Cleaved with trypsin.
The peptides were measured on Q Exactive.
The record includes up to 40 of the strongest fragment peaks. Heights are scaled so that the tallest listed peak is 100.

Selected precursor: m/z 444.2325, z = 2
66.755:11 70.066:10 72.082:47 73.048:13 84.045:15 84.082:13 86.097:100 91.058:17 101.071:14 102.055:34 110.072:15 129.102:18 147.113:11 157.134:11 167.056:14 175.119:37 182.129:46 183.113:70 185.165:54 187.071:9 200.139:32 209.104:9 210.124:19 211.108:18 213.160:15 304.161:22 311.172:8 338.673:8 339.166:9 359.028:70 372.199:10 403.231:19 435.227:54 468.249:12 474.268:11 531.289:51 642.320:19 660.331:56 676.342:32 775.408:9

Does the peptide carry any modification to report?
The answer is no.

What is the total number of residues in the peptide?
It contains 8 residues.

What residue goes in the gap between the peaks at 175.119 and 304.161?
The separation is 129.042, consistent with glutamate (E) at residue mass 129.043.

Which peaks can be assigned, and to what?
[(175.119, "y1 +R"), (304.161, "y2 +E"), (403.231, "y3 +V"), (474.268, "y4 +A"), (531.289, "y5 +G"), (660.331, "y6 +E"), (642.320, "y6-H2O"), (210.124, "b2-H2O"), (211.108, "b2-NH3"), (339.166, "b3-H2O"), (101.071, "a1"), (200.139, "a2"), (435.227, "precursor-H2O++"), (72.082, "imm. V"), (84.045, "imm. E-H2O"), (102.055, "imm. E")]

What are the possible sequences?
QVEGAVER [high]